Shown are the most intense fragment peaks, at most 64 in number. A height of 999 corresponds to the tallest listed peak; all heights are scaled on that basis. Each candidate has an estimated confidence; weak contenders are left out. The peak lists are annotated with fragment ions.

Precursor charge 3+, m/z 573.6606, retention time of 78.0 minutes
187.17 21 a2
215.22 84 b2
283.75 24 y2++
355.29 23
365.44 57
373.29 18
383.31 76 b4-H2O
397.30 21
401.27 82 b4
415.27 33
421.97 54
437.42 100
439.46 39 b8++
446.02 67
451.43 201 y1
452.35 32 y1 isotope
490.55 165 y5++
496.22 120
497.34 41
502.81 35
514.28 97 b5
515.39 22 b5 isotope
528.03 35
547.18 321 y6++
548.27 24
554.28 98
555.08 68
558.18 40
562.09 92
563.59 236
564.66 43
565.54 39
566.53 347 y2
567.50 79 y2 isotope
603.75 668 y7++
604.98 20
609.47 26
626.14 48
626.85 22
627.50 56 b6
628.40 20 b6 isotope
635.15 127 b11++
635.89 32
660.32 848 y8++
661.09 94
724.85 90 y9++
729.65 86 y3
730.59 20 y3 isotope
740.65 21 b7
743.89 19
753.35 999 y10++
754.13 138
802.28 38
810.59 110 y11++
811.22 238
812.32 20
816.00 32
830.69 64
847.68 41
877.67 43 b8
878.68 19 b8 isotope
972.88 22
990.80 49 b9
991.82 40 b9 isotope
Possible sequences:
1) VDGEIILHLYDK[+304.2071] [99%]
Modified residues: a TMTpro tag on K12; Error: +1.4 ppm; Bonds covered: 11 of 11; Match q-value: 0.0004; Measured neutral mass: 1717.960 Da

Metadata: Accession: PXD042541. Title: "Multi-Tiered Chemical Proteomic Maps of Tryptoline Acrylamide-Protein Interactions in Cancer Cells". Organism(s): Homo sapiens. Experimental condition: strain: Ramos; material: cells. For digestion, trypsin was used. Acquired with CID fragmentation. Fragment tolerance: 0.5 m/z.